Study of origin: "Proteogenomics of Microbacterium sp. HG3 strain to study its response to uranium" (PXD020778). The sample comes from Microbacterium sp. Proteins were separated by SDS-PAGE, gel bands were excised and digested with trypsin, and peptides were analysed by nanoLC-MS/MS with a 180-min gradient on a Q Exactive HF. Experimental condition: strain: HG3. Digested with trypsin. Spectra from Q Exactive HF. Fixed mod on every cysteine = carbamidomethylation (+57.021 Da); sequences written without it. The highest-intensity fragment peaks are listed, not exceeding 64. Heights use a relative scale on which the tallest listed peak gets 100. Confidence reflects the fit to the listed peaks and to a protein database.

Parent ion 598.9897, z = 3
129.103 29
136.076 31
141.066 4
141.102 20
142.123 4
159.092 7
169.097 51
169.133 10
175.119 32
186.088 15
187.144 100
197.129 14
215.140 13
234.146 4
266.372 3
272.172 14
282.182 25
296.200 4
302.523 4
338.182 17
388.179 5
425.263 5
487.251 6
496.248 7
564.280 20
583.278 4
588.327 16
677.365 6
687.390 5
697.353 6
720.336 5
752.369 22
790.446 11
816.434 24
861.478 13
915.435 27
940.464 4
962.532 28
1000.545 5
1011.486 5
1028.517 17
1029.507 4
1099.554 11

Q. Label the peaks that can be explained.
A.
175.119  y_1
136.076  imm. Y
962.532  y_8
564.280  y_4
338.182  y_2
861.478  y_7
790.446  y_6
496.248  b_4
677.365  y_5
720.336  b_6
583.278  b_5

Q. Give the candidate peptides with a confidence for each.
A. RAMHSHITALLPEYR (fairly confident, 90%)